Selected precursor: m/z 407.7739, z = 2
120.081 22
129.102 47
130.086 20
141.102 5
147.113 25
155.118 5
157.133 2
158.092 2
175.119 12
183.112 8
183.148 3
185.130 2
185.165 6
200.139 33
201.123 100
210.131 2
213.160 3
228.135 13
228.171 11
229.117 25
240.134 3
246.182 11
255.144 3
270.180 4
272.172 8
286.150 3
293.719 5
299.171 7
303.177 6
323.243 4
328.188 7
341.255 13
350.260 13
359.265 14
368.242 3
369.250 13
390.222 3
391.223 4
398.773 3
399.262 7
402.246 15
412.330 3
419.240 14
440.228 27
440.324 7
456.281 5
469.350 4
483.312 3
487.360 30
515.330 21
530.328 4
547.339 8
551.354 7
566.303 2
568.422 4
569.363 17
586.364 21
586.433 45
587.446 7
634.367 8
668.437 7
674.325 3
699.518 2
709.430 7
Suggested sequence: DLVKLVK
Conf.: high
Elemental formula: C38H71N9O10; Monoisotopic mass: 813.5324 Da; Share of listed intensity explained: 58%; Bonds covered: 6 of 6; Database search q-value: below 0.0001; Protein: Ribosome-recycling factor (frr, B2UKL9); Location: 115-121; Protein's organism: Akkermansia muciniphila; Neutral mass: 813.533 Da
Assignments: y1-H2O 129.102, y1-NH3 130.086, y1 147.113, internal-LV-CO 185.165, a2 201.123, internal-LV 213.160, y2-H2O 228.171, b2 229.117, y2 246.182, y5^2 293.719, b3 328.188, y3-H2O 341.255, y6^2 350.260, y3 359.265, precursor-H2O^2 398.773, precursor-NH3^2 399.262, internal-VKLV 440.324, b4 456.281, y4-H2O 469.350, y4 487.360, b5-H2O 551.354, b5 569.363, y5 586.433, b6 668.437, y6 699.518
Probably co-isolated: NLAIVGAR [z=2] - y1 175.119, b2 228.135, b3 299.171, y3 303.177, y4 402.246, y5 515.330, y6 586.364

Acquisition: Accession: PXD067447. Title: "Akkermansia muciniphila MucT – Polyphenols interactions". The material is from Akkermansia muciniphila ATCC BAA-835. Sample details: strain: MucT (ATCC BAA-835); material: cells; medium: basal medium; treatment: vehicle control; time: 12 h. Peptides were generated by digestion with trypsin. How were the spectra acquired? On Orbitrap Exploris 480, using HCD.